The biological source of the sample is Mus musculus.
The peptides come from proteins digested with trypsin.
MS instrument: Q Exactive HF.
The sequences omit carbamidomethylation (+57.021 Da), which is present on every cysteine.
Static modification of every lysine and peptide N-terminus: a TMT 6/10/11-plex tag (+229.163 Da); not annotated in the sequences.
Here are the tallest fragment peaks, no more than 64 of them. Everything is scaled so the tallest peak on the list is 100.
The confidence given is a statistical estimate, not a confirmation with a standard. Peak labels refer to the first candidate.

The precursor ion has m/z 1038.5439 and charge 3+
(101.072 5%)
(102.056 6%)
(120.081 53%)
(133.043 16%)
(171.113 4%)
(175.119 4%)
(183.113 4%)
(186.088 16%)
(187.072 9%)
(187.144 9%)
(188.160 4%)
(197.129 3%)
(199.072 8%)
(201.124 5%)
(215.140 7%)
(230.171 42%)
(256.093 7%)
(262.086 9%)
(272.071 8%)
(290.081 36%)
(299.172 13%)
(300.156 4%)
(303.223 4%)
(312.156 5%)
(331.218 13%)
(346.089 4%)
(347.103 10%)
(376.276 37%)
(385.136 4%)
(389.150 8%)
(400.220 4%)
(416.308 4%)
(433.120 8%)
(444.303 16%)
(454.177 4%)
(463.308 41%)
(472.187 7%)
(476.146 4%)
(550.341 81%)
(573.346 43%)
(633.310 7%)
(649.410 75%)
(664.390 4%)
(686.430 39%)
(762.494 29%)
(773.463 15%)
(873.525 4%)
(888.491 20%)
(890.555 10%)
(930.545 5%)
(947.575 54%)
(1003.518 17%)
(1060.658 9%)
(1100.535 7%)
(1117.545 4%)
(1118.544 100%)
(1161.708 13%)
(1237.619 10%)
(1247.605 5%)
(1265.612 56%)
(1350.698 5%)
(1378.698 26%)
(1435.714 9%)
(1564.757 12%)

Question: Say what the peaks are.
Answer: 376.28 = y1 +K, 463.31 = y2 +S, 550.34 = y3 +S, 649.41 = y4 +V, 762.49 = y5 +I, 890.56 = y6 +Q, 947.58 = y7 +G, 1060.66 = y8 +L, 1161.71 = y9 +T, 331.22 = b1 +T, 444.30 = b2 +I, 573.35 = b3 +E, 686.43 = b4 +L, 773.46 = b5 +S, 888.49 = b6 +D, 1003.52 = b7 +D, 1118.54 = b8 +D, 1265.61 = b9 +F, 1378.70 = b10 +L, 1435.71 = b11 +G, 1564.76 = b12 +E, 873.53 = y6-NH3, 930.55 = y7-NH3, 1100.54 = b8-H2O, 1247.61 = b9-H2O, 303.22 = a1, 416.31 = a2, 1237.62 = a9, 1350.70 = a10, 171.11 = internal-LG, 183.11 = internal-LS-H2O, 186.09 = internal-GQ, 187.07 = internal-GE, 187.14 = internal-TL-CO, 197.13 = internal-TL-H2O, 201.12 = internal-LS, 215.14 = internal-TL, 262.09 = internal-EC-CO, 272.07 = internal-EC-H2O, 290.08 = internal-EC, 299.17 = internal-LGQ, 300.16 = internal-LGE, 346.09 = internal-DDD, 347.10 = internal-GEC, 389.15 = internal-CEV, 400.22 = internal-TLGQ, 433.12 = internal-SDDD, 476.15 = internal-GECE, 101.07 = imm Q, 102.06 = imm E, 120.08 = imm F, 133.04 = imm C(cam), 230.17 = tag ion

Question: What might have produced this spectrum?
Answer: TIELSDDDFLGECEVTLGQIVSSK
Certainty: high

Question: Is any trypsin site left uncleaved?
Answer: Zero missed sites.

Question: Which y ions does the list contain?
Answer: y1, y2, y3, y4, y5, y6, y7, y8 and y9.